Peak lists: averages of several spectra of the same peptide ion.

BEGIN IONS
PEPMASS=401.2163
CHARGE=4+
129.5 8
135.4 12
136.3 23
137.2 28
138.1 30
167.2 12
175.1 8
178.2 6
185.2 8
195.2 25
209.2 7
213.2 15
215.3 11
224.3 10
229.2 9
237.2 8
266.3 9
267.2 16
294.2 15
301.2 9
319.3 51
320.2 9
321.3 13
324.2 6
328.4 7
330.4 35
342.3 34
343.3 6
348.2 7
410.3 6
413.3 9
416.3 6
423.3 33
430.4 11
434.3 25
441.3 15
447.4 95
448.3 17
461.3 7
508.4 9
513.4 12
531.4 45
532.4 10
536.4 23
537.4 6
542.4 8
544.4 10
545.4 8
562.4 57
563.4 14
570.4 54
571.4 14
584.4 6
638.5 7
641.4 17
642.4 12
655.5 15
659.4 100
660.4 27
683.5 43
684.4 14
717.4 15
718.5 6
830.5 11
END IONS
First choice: FFGHVEILPDGSRK, probability 0.99
Mods: none
Formula: C74H112N20O20
Bond coverage: 5 of 13
Ion assignments: 447.4 = y4 | 224.3 = y4^2+ | 562.4 = y5 | 659.4 = y6 | 330.4 = y6^2+ | 717.4 = b6 | 830.5 = b7 | 430.4 = y4-NH3 | 544.4 = y5-H2O | 570.4 = b5-H2O | 267.2 = a2 | 324.2 = a3 | 461.3 = a4 | 641.4 = y6-H2O or b12-H2O^2+ | 448.3 = y4 isotope | 563.4 = y5 isotope | 571.4 = b5-H2O isotope | 660.4 = y6 isotope | 718.5 = b6 isotope

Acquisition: Sampled organism(s): Zea mays. Precursors were fragmented using HCD. Fragment tolerance: 0.5 m/z.